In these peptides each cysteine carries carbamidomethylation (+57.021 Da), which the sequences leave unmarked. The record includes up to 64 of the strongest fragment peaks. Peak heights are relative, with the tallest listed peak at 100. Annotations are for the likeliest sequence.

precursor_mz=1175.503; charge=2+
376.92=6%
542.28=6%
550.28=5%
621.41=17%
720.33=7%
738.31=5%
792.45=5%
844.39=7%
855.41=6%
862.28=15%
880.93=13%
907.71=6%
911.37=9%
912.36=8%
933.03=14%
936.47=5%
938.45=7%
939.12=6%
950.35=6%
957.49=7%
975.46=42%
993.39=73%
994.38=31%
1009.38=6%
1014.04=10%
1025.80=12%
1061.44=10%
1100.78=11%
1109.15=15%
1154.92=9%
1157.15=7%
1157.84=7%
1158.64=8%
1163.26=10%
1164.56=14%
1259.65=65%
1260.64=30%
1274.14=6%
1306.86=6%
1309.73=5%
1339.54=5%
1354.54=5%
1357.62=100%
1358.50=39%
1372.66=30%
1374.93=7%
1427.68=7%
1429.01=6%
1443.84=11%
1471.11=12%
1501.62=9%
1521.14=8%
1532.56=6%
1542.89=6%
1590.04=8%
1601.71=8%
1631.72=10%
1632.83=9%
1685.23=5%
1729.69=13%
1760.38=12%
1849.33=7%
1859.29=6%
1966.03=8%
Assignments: y5 at 621.41, b7 at 738.31, b9-H2O at 862.28, y17-H3PO4++ at 938.45, b10-H2O at 975.46, b10 at 993.39, b10 13C at 994.38, y18-H2O++ at 1014.04, y11-H3PO4 at 1259.65, y11-H2O at 1339.54, b13-H2O at 1354.54, y11 at 1357.62, y11 13C at 1358.50, b13 or y12-H3PO4 at 1372.66, y13-H3PO4 at 1443.84, b14 at 1501.62, b15-H3PO4 at 1532.56, b16-H3PO4 at 1631.72, b16-H3PO4 13C at 1632.83, b16 at 1729.69
Matches:
  SM[Oxidation]AADVM[Oxidation]AALPS[Phospho]DEEVFADLR [0.99]
Formula: C95H153N24O39PS2; Bond coverage: 4 of 20; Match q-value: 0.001; Precursor neutral mass: 2348.991 Da; Residues the ladder does not order: S1-M7, A8-L10, P11-E14, E15-V16, F17-R21

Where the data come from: Conditions of this sample: organism: Chlamydomonas reinhardtii; material: cells; genotype: wild type; medium: photoautotrophic, nitrogen-deficient, air with 5% CO2. Digestion of the proteins employed trypsin. Instrument used: LTQ Orbitrap. The fragment scans are low resolution (about ±0.5 m/z).